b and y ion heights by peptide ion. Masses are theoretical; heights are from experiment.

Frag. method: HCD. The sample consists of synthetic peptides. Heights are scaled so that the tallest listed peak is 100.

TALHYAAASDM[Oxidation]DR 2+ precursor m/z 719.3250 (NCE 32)
173.09	28	b2
175.12	24	y1
286.18	6	b3
290.15	4	y2
423.24	78	b4
437.18	18	y3
552.21	4	y4
576.74	83	y10^2
586.30	40	b5
633.28	17	y11^2
639.24	13	y5
657.34	23	b6
668.80	4	y12^2
710.28	23	y6
728.37	10	b7
781.31	44	y7
799.41	5	b8
852.35	96	y8
1001.47	4	b10
1015.41	100	y9
1152.47	17	y10
1263.53	3	b12
1265.56	2	y11

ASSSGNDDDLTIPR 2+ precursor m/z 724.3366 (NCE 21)
159.08	5	b2
175.12	2	y1
272.17	100	y2
333.14	2	b4
385.26	19	y3
486.30	17	y4
504.20	2	b6
599.39	7	y5
601.79	10	y11^2
619.23	2	b7
645.30	33	y12^2
688.82	10	y13^2
714.41	5	y6
829.44	12	y7
849.29	2	b9
944.47	10	y8
962.37	5	b10
1058.51	10	y9
1063.42	7	b11
1115.53	21	y10
1176.50	17	b12
1202.56	10	y11
1289.60	5	y12

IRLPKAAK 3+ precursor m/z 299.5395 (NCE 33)
147.11	53	y1
218.15	37	y2
257.67	2	y5^2
270.19	100	b2
289.19	30	y3
304.72	2	b5^2
340.23	15	b6^2
375.75	2	b7^2
383.28	60	b3
392.26	2	y7^2
417.28	8	y4
480.33	1	b4
514.33	3	y5
608.42	10	b5
679.46	1	b6

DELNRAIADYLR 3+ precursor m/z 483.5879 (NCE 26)
175.12	3	y1
245.08	21	b2
288.20	3	y2
314.66	5	b5^2
319.17	2	y5^2
350.17	7	b6^2
358.16	1	b3
406.72	1	b7^2
451.27	13	y3
489.28	3	y8^2
546.30	33	y9^2
566.29	18	y4
602.84	100	y10^2
628.30	3	b5
637.33	41	y5
667.36	3	y11^2
699.34	21	b6
750.41	5	y6
812.43	5	b7
821.45	1	y7

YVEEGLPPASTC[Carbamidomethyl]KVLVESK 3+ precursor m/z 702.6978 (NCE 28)
234.14	5	y2
263.14	14	b2
363.19	2	y3
392.18	5	b3
462.26	2	y4
521.22	1	b4
575.34	1	y5
659.86	5	y12^2
691.33	2	b6
708.38	100	y13^2
764.92	3	y14^2
793.43	10	y15^2
857.96	8	y16^2
922.48	19	y17^2
1150.61	1	y10
1318.70	3	y12
1415.76	5	y13

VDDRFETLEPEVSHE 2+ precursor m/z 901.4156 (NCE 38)
215.10	3	b2
285.12	100	y2
330.13	2	b3
372.15	49	y3
471.22	12	y4
486.23	10	b4
488.74	2	b8^2
553.26	2	b9^2
600.26	2	y5
633.30	3	b5
697.32	19	y6
762.34	14	b6
794.37	4	y13^2
863.39	21	b7
976.47	19	b8
1040.49	2	y9
1105.52	60	b9
1202.57	2	b10
1331.61	37	b11
1430.68	4	b12
1472.70	2	y12
1517.71	7	b13

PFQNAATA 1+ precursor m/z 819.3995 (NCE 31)
245.13	53	b2
373.19	100	b3
487.23	58	b4
558.27	76	b5
629.30	24	b6
730.35	13	b7

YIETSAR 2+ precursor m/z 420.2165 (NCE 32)
175.12	16	y1
277.15	6	b2
333.19	6	y3
434.24	31	y4
563.28	100	y5
676.36	23	y6

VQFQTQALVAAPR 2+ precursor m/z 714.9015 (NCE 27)
175.12	4	y1
228.13	87	b2
272.17	28	y2
343.21	27	y3
375.20	17	b3
414.25	39	y4
463.77	1	y9^2
503.26	6	b4
513.31	28	y5
527.80	1	y10^2
601.34	12	y11^2
604.31	5	b5
626.40	22	y6
665.37	4	y12^2
697.44	33	y7
732.37	3	b6
803.40	5	b7
825.49	34	y8
916.49	5	b8
926.54	72	y9
1015.56	3	b9
1054.60	37	y10
1157.63	1	b11
1201.67	100	y11

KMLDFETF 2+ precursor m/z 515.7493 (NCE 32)
166.09	100	y1
260.14	3	b2
267.13	47	y2
373.23	12	b3
488.25	25	b4
635.32	22	b5
764.36	38	b6
865.41	17	b7